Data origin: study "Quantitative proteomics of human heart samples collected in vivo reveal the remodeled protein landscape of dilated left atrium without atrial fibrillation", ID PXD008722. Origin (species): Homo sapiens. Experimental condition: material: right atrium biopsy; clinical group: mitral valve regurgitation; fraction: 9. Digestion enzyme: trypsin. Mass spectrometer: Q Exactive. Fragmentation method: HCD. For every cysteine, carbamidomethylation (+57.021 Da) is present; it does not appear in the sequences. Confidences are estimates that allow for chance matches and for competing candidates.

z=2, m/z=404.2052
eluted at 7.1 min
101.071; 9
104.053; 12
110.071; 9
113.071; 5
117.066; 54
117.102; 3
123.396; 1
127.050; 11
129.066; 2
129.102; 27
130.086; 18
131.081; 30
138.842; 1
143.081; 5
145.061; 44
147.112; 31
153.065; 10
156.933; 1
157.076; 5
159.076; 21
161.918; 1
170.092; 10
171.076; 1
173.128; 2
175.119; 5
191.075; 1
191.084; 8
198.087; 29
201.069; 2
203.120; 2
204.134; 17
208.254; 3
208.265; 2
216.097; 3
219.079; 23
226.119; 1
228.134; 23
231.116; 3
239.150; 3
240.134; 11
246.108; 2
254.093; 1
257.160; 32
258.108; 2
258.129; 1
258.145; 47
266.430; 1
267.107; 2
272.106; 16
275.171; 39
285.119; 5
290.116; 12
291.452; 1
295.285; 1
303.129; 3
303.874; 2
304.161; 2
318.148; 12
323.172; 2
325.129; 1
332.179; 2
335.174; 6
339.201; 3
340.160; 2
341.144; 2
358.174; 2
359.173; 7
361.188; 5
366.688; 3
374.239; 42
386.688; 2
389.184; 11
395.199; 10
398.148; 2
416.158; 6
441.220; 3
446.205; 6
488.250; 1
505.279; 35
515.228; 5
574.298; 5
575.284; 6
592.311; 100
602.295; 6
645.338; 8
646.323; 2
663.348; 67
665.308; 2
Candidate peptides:
1. GSASMVQK, almost certain, 99%
Modified residues: none
Elemental formula: C32H58N10O12S
Mass error: +0.3 ppm
Explained intensity: 85%
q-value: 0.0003
From protein: CXXC motif containing zinc binding protein (CZIB, Q9NWV4)
Species: Homo sapiens
Order not shown by the fragments: G1-S2
Labelled peaks:
  147.112 y1
  275.171 y2
  374.239 y3
  505.279 y4
  592.311 y5
  663.348 y6
  332.179 y6(2+)
  145.061 b2
  216.097 b3
  303.129 b4
  129.102 y1-H2O
  130.086 y1-NH3
  257.160 y2-H2O
  258.145 y2-NH3
  488.250 y4-NH3
  574.298 y5-H2O
  575.284 y5-NH3
  645.338 y6-H2O
  646.323 y6-NH3
  323.172 y6-H2O(2+)
  366.688 y7-H2O(2+)
  127.050 b2-H2O
  198.087 b3-H2O
  285.119 b4-H2O
  416.158 b5-H2O
  515.228 b6-H2O
  117.066 a2
  395.199 precursor-H2O(2+)
  131.081 SA-CO internal
  159.076 SA internal
  191.084 SM-CO internal
  201.069 SM-H2O internal
  203.120 MV-CO internal
  219.079 SM internal
  228.134 VQ internal
  231.116 MV internal
  246.108 SAS internal
  272.106 ASM-H2O internal
  290.116 ASM internal
  318.148 SMV internal
  359.173 MVQ internal
  389.184 ASMV internal
  446.205 SMVQ internal
  101.071 immonium Q
  104.053 immonium M